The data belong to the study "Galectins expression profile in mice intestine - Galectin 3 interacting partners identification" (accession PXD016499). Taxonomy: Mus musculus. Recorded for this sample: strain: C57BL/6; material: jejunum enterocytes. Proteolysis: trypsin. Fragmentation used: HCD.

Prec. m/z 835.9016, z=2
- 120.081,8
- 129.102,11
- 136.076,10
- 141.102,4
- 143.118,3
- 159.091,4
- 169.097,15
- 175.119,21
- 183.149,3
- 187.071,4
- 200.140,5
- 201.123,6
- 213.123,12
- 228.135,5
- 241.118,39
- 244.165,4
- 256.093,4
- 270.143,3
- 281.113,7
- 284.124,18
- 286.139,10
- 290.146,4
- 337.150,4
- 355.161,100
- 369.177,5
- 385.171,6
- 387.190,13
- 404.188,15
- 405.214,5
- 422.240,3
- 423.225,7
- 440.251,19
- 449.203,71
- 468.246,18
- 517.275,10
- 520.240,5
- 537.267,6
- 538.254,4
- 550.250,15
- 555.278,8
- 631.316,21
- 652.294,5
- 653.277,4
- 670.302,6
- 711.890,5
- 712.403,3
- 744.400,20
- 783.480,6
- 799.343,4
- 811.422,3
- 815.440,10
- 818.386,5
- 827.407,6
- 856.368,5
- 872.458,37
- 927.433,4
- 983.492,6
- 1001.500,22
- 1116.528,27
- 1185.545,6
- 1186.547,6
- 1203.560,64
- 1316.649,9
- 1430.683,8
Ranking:
- (+26.02)-VDNLSDEGALNINDR (confidence 85%)
Calculated monoisotopic mass: 1669.7907 Da; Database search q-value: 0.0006; Precursor neutral mass: 1669.789 Da; Order not shown by the fragments: V1-D2
Identified fragments:
| m/z | ion |
|---|---|
| 175.119 | y1 |
| 187.071 | int EG |
| 200.140 | int NL-CO |
| 201.123 | int LS |
| 213.123 | a2 |
| 228.135 | int NL |
| 241.118 | b2 |
| 290.146 | y2 |
| 337.150 | b3-H2O |
| 355.161 | b3 |
| 404.188 | y3 |
| 440.251 | a4 |
| 468.246 | b4 |
| 517.275 | y4 |
| 537.267 | b5-H2O |
| 538.254 | b5-NH3 |
| 550.250 | y10-NH3 2+ |
| 555.278 | b5 |
| 631.316 | y5 |
| 652.294 | b6-H2O |
| 653.277 | b6-NH3 |
| 670.302 | b6 |
| 744.400 | y6 |
| 799.343 | b7 |
| 815.440 | y7 |
| 856.368 | b8 |
| 872.458 | y8 |
| 983.492 | y9-H2O |
| 1001.500 | y9 |
| 1116.528 | y10 |
| 1185.545 | y11-H2O |
| 1186.547 | y11-H2O iso1 |
| 1203.560 | y11 |
| 1316.649 | y12 |
| 1430.683 | y13 |